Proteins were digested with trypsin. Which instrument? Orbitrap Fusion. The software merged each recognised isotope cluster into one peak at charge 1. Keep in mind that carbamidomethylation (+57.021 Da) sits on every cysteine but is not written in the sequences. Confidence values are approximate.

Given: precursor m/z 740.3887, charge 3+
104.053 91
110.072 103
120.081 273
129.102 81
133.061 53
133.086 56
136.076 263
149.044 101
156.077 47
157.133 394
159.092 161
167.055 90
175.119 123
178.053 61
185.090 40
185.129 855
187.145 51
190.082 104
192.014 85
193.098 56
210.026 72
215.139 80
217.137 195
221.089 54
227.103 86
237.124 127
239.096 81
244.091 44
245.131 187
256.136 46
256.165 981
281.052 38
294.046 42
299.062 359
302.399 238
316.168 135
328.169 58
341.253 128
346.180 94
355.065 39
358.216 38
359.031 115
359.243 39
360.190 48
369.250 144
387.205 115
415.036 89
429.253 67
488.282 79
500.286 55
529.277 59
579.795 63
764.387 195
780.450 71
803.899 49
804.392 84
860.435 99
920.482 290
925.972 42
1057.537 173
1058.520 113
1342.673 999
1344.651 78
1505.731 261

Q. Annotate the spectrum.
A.
mz,ion
175.119,y1 +R
359.243,y3 +AI
488.282,y4 +E
764.387,y6 +FE
920.482,y8 +GV
1057.537,y9 +H
529.277,y9^2+
579.795,y10^2+ +T
1342.673,y12 +PS
1505.731,y13 +Y
803.899,y14^2+ +T
860.435,y15^2+ +I
925.972,y16^2+ +M
185.129,b2 +LA
256.165,b3 +A
369.250,b4 +L
500.286,b5 +M
157.133,a2
341.253,a4
185.090,PS internal
187.145,IT-CO internal
215.139,IT internal
217.137,LM-CO internal
245.131,LM internal
316.168,ALM internal
328.169,MIT-H2O internal
346.180,MIT internal
358.216,LMI internal
387.205,AALM internal
429.253,ALMI internal
104.053,immonium M
110.072,immonium H
120.081,immonium F
136.076,immonium Y

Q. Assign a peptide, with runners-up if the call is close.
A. LAALMITYPSTHGVFEEAIR
Estimated confidence: 0.99

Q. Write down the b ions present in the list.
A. b2, b3, b4 and b5.

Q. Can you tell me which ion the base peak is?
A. m/z 1342.673 corresponds to y12, i.e. the last 12 residues (PSTHGVFEEAIR), charge 1+.